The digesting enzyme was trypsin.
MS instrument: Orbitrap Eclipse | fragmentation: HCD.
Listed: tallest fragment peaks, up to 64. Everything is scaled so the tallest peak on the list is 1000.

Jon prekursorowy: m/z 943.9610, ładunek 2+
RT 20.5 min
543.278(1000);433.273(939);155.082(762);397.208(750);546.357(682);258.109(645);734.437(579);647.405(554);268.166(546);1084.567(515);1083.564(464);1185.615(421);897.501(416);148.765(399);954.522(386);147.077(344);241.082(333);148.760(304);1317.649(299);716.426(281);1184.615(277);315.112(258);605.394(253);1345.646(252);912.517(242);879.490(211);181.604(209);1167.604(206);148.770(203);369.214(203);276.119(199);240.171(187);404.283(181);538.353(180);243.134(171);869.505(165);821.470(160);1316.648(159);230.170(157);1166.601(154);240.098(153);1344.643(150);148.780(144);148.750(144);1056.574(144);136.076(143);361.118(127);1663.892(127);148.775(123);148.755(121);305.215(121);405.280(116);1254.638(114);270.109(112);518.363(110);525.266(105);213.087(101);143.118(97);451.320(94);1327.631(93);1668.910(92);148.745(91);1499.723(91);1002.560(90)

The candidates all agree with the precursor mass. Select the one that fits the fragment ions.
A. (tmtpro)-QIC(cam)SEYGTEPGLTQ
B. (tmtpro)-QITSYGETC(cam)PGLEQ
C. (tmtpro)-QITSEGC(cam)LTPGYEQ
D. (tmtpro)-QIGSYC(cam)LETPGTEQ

B, peptide (tmtpro)-QITSYGETC(cam)PGLEQ. Looking at matched b and y ions, we get 3 for A, 12 for B, 6 for C and 4 for D.

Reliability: 0.99
Assignments: Imm-Y = 136.076 | y1+ = 147.077 | internal PG = 155.082 | internal LE = 243.134 | y2-H2O+ = 258.109 | internal PGL = 268.166 | y2+ = 276.119 | whole tag = 305.215 | internal C(cam)PG = 315.112 | internal PGLE = 397.208 | a1+ = 405.280 | b1+ = 433.273 | a2+ = 518.363 | y5-H2O+ = 525.266 | y5+ = 543.278 | b2+ = 546.357 | b3+ = 647.405 | b4-H2O+ = 716.426 | b4+ = 734.437 | a5+ = 869.505 | b5-H2O+ = 879.490 | b5+ = 897.501 | b6+ = 954.522 | b7+ = 1083.564 | b7+ 13C = 1084.567 | b8-H2O+ = 1166.601 | b8-H2O+ 13C = 1167.604 | b8+ = 1184.615 | a9+ = 1316.648 | b9+ = 1344.643